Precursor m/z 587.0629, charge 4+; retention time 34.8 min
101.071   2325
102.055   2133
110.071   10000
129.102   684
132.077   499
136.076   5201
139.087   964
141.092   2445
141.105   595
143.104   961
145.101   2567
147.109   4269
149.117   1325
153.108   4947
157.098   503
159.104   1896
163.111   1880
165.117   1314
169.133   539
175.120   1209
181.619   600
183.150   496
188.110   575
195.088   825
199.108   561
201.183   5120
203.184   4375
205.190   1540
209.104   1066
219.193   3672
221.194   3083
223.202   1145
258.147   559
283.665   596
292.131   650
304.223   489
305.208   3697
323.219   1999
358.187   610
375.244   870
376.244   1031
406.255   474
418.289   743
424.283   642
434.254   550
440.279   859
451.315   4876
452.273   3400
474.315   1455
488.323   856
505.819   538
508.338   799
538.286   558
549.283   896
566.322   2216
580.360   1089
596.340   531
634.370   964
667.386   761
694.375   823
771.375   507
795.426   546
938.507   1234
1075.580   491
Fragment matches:
451.315  y1 +K(itraq8)
580.360  y2 +E
938.507  y6
538.286  y7^2 +H
452.273  b1 +(itraq8)-F
566.322  b2 +N
694.375  b3 +Q
795.426  b4 +T
424.283  a1
101.071  immonium Q
102.055  immonium E
110.071  immonium H
136.076  immonium Y
Leading candidate: (itraq8)-FNQTYQLAHGTAEEK(itraq8)
Posterior probability: 99%
Theoretical neutral mass: 2344.2273 Da
Precursor mass error: -2.0 ppm
Intensity explained: 33%
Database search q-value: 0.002
Observed mass: 2344.222 Da

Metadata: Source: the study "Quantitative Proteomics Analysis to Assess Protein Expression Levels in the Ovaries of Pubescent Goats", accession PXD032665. The sample derives from Capra hircus. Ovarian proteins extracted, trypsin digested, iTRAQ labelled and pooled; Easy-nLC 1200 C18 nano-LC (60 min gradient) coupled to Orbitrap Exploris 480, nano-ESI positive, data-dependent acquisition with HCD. Sample details: strain: Anhui white goat; material: ovary; itraq mix: prepubertal and pubertal ovaries. The protease here was trypsin.